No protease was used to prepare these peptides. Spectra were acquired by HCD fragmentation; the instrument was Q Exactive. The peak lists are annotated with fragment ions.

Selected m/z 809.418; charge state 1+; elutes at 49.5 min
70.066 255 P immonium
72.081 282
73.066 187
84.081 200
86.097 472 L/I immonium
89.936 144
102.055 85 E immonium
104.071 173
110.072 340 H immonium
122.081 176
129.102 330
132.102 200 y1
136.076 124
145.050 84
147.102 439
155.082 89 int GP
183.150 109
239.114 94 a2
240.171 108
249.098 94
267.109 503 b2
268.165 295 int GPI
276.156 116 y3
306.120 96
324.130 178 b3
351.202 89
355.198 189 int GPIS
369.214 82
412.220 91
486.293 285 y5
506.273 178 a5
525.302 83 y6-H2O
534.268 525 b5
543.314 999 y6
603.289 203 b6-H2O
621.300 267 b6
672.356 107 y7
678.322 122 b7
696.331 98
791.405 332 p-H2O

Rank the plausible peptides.
HEGPISGL
Assignment confidence: firm

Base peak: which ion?
At m/z 543.314 the ion is y6, which denotes the last 6 residues (GPISGL), charge 1+.

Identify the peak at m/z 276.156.
The identity of the m/z 276.156 peak is y3: the last 3 residues (SGL), charge 1+.

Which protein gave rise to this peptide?
Periodic tryptophan protein 2 homolog (PWP2, Q15269), residues 500 to 507.